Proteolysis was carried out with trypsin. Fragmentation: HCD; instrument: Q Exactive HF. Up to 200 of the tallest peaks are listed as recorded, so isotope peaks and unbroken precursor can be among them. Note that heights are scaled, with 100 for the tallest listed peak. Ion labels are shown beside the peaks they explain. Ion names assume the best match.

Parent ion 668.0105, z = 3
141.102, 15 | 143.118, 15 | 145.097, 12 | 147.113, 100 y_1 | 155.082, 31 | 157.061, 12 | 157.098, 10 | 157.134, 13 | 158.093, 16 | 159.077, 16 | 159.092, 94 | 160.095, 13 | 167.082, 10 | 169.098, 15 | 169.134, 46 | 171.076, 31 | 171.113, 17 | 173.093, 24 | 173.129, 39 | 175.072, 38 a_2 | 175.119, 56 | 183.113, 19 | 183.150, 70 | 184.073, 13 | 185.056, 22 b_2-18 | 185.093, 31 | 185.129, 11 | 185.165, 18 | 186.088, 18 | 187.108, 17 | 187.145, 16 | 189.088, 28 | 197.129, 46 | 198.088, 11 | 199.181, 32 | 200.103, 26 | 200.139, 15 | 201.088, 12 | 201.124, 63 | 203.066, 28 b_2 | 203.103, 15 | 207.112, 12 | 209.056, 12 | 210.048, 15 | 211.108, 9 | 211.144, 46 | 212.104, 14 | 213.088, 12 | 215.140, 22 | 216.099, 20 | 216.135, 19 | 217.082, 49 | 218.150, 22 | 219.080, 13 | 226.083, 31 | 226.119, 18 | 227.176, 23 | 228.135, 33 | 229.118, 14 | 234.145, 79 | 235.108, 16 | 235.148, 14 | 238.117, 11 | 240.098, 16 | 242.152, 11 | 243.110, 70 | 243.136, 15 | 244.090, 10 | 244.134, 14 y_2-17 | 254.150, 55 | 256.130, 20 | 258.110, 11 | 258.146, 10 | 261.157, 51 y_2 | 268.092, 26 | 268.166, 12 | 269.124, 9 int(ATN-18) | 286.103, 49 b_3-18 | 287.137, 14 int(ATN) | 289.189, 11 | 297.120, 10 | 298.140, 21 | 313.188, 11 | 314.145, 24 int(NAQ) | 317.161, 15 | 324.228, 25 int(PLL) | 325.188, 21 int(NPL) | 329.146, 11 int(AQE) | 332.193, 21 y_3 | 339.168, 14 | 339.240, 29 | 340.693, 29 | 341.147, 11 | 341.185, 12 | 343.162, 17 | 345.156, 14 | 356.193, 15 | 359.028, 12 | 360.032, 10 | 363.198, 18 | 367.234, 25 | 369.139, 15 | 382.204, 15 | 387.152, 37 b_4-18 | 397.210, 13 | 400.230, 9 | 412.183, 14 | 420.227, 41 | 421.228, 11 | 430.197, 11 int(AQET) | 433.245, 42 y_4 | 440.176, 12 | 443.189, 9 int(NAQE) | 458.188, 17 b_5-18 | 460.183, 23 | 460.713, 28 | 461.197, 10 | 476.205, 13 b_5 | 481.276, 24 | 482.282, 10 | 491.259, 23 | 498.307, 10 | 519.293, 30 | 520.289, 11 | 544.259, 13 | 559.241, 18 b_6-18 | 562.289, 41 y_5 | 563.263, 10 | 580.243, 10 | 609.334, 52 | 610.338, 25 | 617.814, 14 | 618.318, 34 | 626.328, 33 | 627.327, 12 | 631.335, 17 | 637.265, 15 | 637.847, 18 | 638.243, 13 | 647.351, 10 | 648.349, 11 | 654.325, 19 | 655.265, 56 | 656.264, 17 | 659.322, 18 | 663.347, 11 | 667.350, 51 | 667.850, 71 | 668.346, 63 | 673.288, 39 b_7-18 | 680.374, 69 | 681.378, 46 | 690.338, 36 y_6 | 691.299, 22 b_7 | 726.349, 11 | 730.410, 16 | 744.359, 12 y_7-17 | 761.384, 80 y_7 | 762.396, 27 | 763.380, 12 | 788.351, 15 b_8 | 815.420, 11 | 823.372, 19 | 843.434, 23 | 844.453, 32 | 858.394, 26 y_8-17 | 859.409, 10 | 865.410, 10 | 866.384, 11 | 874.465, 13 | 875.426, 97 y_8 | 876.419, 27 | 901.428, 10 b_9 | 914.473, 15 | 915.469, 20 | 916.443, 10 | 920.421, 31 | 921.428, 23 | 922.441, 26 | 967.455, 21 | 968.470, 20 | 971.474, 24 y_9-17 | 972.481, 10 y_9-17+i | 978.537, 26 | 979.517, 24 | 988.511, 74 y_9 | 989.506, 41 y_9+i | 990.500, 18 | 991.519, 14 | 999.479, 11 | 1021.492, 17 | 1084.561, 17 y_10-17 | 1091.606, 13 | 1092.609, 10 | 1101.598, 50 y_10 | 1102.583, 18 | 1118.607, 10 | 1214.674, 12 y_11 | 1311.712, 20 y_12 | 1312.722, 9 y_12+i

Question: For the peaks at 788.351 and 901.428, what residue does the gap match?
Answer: A difference of 113.077 is observed; it matches leucine or isoleucine (L/I), residue mass 113.084.

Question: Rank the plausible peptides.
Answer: DSTTATNPLLLNAQETANK
Reliability: near certain, 99%
Other possibilities: -

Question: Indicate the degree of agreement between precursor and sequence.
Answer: By calculation the m/z is 668.0078, which means an error of +4.1 ppm.